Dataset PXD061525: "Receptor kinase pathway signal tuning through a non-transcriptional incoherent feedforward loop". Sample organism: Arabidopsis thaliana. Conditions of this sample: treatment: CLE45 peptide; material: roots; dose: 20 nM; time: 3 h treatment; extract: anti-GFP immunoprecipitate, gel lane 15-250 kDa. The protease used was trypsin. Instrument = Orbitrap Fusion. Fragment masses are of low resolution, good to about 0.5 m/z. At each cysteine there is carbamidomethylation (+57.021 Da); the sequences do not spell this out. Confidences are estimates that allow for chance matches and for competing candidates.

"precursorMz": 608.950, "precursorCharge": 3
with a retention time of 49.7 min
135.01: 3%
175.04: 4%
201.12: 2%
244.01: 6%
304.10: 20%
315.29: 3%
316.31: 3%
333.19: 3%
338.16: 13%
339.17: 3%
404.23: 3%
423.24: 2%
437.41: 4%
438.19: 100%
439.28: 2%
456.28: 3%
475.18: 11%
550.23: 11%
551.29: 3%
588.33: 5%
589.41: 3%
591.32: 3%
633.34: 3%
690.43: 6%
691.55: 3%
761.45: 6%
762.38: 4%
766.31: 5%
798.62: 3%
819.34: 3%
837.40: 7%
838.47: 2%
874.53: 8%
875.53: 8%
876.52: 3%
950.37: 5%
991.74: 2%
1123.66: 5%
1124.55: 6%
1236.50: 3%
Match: GM[Oxidation]IEDALEIATDPDYR
P(correct): 99%
Alternatives: none
Formula: C77H121N19O30S
Monoisotopic mass: 1823.8247 Da
Explained intensity: 54%
Backbone bonds with an ion: 8 of 15
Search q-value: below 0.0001
Order not fixed by the main ion series: G1-A6, L7-E8, P13-D14
Ions assigned: 175.04 [y1] | 333.19 [y5^2+] | 338.16 [y2] | 438.19 [b8^2+] | 550.23 [y4] | 551.29 [y4 13C] | 633.34 [b6] | 766.31 [y6] | 819.34 [y7-18] | 837.40 [y7] | 838.47 [y7 13C] | 950.37 [y8]